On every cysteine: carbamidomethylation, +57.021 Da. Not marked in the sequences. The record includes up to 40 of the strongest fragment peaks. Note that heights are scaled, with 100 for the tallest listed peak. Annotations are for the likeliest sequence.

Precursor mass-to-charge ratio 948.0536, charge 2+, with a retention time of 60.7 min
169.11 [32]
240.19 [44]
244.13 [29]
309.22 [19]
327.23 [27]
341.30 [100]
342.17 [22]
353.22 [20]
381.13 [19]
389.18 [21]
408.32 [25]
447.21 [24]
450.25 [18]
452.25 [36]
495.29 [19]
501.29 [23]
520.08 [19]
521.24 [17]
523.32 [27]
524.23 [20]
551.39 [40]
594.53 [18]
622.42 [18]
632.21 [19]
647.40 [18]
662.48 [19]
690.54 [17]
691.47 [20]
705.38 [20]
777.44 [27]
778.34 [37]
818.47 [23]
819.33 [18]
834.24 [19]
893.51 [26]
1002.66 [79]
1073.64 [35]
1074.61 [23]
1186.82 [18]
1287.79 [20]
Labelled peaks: 244.13 is y2 +PK, 341.30 is y3 +P, 551.39 is y5 +PL, 622.42 is y6 +A, 818.47 is y8 +PV, 1002.66 is y10 +PS, 1073.64 is y11 +A, 1186.82 is y12 +L, 1287.79 is y13 +T, 169.11 is b2 +PA, 408.32 is b5 +PAA, 495.29 is b6 +S, 893.51 is b10, 691.47 is b8-H2O, 309.22 is a4, 1074.61 is y11+i
Leading candidate: PAPAASLTLAPSPVAPLPPK 99%
Elemental formula: C89H147N21O24
Calculated monoisotopic mass: 1894.0928 Da
Matched intensity: 49%
Cleavages seen: 12 of 19
Source protein: Nascent polypeptide-associated complex subunit alpha, muscle-specific form (Naca, P70670)
Residues: 1903-1922
Precursor neutral mass: 1894.093 Da

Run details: Organism(s): Mus musculus. Digestion was done with trypsin. Fragment m/z values are accurate only to about 0.5.